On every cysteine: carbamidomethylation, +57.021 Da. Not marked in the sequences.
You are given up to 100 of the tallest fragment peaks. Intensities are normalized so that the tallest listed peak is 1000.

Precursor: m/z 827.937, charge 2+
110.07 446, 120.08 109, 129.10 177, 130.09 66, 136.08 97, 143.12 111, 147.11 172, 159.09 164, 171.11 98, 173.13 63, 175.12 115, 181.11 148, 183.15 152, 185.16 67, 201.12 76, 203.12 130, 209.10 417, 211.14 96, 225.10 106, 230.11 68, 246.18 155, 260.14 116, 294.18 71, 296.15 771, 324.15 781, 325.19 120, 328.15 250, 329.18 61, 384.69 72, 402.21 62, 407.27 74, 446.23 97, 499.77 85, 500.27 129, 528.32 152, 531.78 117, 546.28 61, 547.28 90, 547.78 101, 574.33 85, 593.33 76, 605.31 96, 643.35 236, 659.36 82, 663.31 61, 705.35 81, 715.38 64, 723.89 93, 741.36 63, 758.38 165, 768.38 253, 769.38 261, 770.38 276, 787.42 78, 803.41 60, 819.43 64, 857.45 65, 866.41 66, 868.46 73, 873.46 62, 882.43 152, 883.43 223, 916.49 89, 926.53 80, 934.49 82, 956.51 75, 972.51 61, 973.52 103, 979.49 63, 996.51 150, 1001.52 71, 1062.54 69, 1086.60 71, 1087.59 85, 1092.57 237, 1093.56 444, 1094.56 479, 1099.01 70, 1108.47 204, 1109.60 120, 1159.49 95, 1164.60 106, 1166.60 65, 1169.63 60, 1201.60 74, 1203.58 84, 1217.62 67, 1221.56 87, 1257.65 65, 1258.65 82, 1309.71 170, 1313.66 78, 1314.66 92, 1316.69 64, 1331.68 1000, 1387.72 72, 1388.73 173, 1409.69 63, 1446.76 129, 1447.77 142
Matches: {"HAHSILQFQFAEVK": 0.99}
Modified residues: none
Molecular formula: C77H115N21O20
Calculated mass: 1653.8627 Da
Share of listed intensity explained: 28%
Backbone bonds with an ion: 10 of 13
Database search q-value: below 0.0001
Species: Mus musculus
Precursor neutral mass: 1653.859 Da
Stretches of unproven order: H1-A2, S4-I5, A11-E12
Annotation: 147.11 -> y(1)+, 246.18 -> y(2)+, 593.33 -> y(5)+, 868.46 -> y(7)+, 996.51 -> y(8)+, 1109.60 -> y(9)+, 1309.71 -> y(11)+, 1446.76 -> y(12)+, 723.89 -> y(12)++, 209.10 -> b(2)+, 546.28 -> b(5)+, 659.36 -> b(6)+, 787.42 -> b(7)+, 934.49 -> b(8)+, 1062.54 -> b(9)+, 531.78 -> b(9)++, 605.31 -> b(10)++, 1409.69 -> b(12)+, 705.35 -> b(12)++, 129.10 -> y(1)-H2O+, 130.09 -> y(1)-NH3+, 979.49 -> y(8)-NH3+, 1092.57 -> y(9)-NH3+, 715.38 -> y(12)-NH3++, 328.15 -> b(3)-H2O+, 181.11 -> a(2)+, 819.43 -> p-NH3++, 110.07 -> immonium H, 120.08 -> immonium F, 1447.77 -> y(12)+ M+1

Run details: The sample derives from Mus musculus. Recorded for this sample: strain: Min6; material: pancreatic beta cell line cells; treatment: anti-Flag pull-down; extract: Flag immunoprecipitation eluate. Enzyme: trypsin. Which instrument and fragmentation? Orbitrap Fusion Lumos and HCD.